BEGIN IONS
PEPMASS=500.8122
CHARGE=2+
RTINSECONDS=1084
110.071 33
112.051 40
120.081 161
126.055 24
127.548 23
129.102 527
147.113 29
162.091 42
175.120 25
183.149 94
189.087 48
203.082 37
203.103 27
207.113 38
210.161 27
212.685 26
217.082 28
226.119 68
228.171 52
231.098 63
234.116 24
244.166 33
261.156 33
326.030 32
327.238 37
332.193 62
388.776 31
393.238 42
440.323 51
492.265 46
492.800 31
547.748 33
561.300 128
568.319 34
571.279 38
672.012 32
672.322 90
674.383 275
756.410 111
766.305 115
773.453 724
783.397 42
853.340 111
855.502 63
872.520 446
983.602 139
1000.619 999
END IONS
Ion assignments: 147.11 y1+ +K, 261.16 y2+ +N, 332.19 y3+ +A, 561.30 y5+ +TQ, 674.38 y6+ +L, 773.45 y7+ +V, 872.52 y8+ +V, 228.17 b2+ +KV, 327.24 b3+ +V, 440.32 b4+ +L, 129.10 y1-H2O+, 210.16 b2-H2O+, 1000.62 prec+
Assignment: KVVLTQANK (0.99)
Monoisotopic mass: 999.6077 Da | Mass error: +2.2 ppm | Explained intensity: 65% | Source protein: Protein transport protein Sec31A (SEC31A, O94979) | Position in protein: 1209-1217 | Protein's organism: Homo sapiens

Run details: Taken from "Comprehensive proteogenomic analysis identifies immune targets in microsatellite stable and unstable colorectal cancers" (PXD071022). Species sampled: Homo sapiens. Sample conditions: material: primary tumor tissue (sigmoid colon); clinical group: colon adenocarcinoma; extract: HLA class I peptides (W6/32 immunoprecipitation). No protease step here; the peptides were measured undigested. The instrument in this experiment was Orbitrap Ascend.